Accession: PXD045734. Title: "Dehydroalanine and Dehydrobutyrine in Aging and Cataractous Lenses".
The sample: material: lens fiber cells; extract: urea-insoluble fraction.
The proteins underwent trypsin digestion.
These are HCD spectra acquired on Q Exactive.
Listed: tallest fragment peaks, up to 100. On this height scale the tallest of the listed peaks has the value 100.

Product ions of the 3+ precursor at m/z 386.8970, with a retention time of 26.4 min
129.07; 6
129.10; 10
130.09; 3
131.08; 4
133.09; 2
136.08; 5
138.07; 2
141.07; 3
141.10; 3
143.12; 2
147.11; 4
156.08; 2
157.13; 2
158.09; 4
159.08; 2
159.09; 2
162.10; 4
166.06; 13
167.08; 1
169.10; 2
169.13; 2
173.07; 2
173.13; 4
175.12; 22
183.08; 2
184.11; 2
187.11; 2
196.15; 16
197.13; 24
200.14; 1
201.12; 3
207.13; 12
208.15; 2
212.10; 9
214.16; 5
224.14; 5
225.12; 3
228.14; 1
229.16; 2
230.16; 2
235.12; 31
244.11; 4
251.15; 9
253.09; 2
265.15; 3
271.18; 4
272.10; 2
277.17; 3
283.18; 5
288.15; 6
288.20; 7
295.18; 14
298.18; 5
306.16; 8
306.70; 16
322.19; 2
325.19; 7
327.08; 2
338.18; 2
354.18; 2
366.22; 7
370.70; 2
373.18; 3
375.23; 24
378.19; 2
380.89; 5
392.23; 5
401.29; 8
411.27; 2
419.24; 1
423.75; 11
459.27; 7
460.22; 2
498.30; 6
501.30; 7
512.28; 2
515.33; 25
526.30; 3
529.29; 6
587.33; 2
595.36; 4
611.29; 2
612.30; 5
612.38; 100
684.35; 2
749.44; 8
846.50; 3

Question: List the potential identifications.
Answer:
1. QLAPHPNIIR	confident

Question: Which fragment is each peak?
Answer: 141.10: int. AP-CO, 158.09: y1-NH3, 169.10: int. AP, 175.12: y1, 184.11: int. PN-CO, 200.14: int. NI-CO, 207.13: int. PH-CO, 212.10: int. PN, 214.16: a2, 224.14: b2-H2O, 225.12: b2-NH3, 228.14: int. NI, 235.12: int. PH, 265.15: b5-H2O++, 271.18: y2-NH3, 288.20: y2, 295.18: b3-H2O, 298.18: y5-NH3++, 306.16: int. APH, 306.70: y5++, 325.19: int. PNI, 370.70: b7-H2O++, 375.23: y6++, 380.89: p-H2O+++, 392.23: b4-H2O, 401.29: y3, 419.24: int. LAPH, 423.75: y7++, 459.27: y8++, 498.30: y4-NH3, 515.33: y4, 529.29: b5-H2O, 595.36: y5-NH3, 612.38: y5, 749.44: y6, 846.50: y7

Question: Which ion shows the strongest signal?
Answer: mz=612.38; ion=y5; description=the last 5 residues (PNIIR), charge 1+

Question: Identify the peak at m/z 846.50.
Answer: It is y7 at m/z 846.50: the last 7 residues (PHPNIIR), charge 1+.